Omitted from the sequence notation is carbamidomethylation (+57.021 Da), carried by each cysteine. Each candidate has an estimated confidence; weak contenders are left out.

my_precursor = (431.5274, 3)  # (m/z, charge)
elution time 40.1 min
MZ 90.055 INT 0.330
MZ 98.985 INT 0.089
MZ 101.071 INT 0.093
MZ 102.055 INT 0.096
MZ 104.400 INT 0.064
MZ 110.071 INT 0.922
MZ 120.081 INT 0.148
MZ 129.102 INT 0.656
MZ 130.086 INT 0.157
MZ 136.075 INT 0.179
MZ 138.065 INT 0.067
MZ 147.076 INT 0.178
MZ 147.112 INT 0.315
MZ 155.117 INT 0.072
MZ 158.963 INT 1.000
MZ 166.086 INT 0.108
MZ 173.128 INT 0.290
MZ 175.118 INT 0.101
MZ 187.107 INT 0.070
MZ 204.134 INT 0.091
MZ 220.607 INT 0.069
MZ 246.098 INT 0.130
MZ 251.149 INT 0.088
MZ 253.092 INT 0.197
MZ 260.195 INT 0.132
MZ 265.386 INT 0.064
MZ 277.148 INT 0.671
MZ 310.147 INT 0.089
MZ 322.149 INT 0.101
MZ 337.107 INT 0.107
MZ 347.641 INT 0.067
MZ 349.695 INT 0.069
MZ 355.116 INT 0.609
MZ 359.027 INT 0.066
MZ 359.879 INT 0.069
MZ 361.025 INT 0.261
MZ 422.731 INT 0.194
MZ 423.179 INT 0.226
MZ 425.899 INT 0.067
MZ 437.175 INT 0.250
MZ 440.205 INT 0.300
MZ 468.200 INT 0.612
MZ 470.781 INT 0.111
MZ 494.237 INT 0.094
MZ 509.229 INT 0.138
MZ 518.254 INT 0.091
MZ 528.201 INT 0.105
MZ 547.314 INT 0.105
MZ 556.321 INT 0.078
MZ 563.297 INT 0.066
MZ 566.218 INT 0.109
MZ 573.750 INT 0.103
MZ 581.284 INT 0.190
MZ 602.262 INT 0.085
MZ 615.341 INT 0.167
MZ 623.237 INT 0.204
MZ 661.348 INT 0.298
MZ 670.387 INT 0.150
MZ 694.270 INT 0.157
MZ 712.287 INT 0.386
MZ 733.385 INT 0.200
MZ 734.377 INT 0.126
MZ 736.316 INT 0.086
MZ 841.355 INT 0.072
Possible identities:
1. GCHILPSHDEGA	0.99
Modified residues: only the fixed ones | Chemical formula: C53H81N17O19S | Theoretical neutral mass: 1291.5615 Da | Precursor error: -0.9 ppm | Backbone bonds with an ion: 7 of 11 | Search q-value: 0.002 | Protein: Polymeric immunoglobulin receptor (Pigr, O70570) | Residues: 504-515 | Precursor neutral mass: 1291.560 Da | Peptide ends: one end was not made by the enzyme
Fragment matches: 90.06 is y1, 102.06 is imm. E, 110.07 is imm. H, 147.08 is y2, 322.15 is int. PSH, 337.11 is b3-H2O, 347.64 is y7-H2O^2, 355.12 is b3, 437.18 is int. PSHD, 440.21 is a4, 468.20 is b4, 509.23 is b9^2, 528.20 is y5, 566.22 is int. PSHDE, 573.75 is b10^2, 581.28 is b5, 602.26 is b11^2, 623.24 is int. PSHDEG, 694.27 is y7-H2O, 712.29 is y7

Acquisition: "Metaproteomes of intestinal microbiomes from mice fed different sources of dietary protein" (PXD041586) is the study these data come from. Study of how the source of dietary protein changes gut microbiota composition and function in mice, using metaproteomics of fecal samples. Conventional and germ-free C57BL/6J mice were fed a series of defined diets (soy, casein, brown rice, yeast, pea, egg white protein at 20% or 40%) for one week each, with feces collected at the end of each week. Recorded for this sample: strain: C57BL/6J; material: feces; treatment: 20% casein protein diet. Enzyme used for proteolysis: trypsin. The peptide ions were fragmented by HCD; the mass spectrometer was Q Exactive HF.